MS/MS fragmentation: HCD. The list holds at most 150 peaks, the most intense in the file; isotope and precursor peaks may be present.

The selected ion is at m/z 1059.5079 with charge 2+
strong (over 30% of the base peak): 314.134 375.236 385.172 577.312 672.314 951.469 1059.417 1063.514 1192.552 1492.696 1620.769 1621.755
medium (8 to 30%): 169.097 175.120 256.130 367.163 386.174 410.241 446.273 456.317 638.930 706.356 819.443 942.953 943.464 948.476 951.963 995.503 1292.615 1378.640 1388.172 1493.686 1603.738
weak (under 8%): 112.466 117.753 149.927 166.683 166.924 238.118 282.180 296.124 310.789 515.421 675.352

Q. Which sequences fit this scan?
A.
- (+42.01)-SSPAIQNSVEDELEMATVR | very strong

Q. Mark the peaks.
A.
int. PA	169.097
y1	175.120
int. SPA-H2O	238.118
int. SPA	256.130
int. PAI	282.180
b3-H2O	296.124
b3	314.134
b4-H2O	367.163
y3	375.236
b4	385.172
b4 13C	386.174
int. PAIQ	410.241
y4	446.273
y5	577.312
y6	706.356
y7	819.443
y17-NH3++	942.953
y8	948.476
y17++	951.469
y17++ 13C	951.963
y9	1063.514
y10	1192.552
y12	1378.640
y13	1492.696
y14-NH3	1603.738
y14	1620.769

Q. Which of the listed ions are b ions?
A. b3 and b4.

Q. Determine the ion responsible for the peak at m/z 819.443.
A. The peak at m/z 819.443 is y7: the last 7 residues (LEMATVR), charge 1+.

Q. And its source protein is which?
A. Kv channel-interacting protein 4 (KCNIP4, Q6PIL6), residues 49 to 67.

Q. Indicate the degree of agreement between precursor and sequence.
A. Calculated m/z: 1059.5046; error: +3.1 ppm.